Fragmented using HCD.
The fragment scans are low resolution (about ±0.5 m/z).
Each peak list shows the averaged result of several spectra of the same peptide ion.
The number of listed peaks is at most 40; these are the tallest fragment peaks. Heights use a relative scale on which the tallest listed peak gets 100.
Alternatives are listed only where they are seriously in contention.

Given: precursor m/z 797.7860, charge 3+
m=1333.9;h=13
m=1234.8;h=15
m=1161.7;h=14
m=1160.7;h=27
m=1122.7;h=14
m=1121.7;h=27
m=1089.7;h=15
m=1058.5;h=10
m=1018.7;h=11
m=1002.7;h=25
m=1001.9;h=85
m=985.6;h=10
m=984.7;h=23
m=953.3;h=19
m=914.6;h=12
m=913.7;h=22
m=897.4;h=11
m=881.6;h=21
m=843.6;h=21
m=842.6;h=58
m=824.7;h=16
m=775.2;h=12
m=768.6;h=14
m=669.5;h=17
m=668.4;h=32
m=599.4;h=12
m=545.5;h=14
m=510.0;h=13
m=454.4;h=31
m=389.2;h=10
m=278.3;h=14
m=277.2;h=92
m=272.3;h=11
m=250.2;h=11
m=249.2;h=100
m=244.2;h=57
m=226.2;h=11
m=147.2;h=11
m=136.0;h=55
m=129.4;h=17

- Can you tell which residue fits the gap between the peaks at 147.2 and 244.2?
  The residue mass of proline (P) is 97.1, which matches the gap of 97.0.

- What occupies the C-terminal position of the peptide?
  That is lysine (K).

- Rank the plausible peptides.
  IYLPGSLSQVVLHAAPGYAPLPK [very high, 99%]

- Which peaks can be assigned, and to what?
  136.0 [imm Y] | 147.2 [y1+] | 226.2 [y2-H2O+] | 244.2 [y2+] | 249.2 [a2+] | 277.2 [b2+] | 454.4 [y4+] | 668.4 [y20+++] | 824.7 [y16++] | 842.6 [y8+] | 843.6 [y8+ 13C] | 913.7 [y9+] | 914.6 [y9+ 13C] | 953.3 [y19++] | 984.7 [y10+] | 985.6 [y10+ 13C] | 1001.9 [y20++] | 1058.5 [y21++] | 1121.7 [y11+] | 1122.7 [y11+ 13C] | 1234.8 [y12+] | 1333.9 [y13+]

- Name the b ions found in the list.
  b2.

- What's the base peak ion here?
  The identity of the m/z 249.2 peak is a2+: the first 2 residues (IY), charge 1+, minus CO.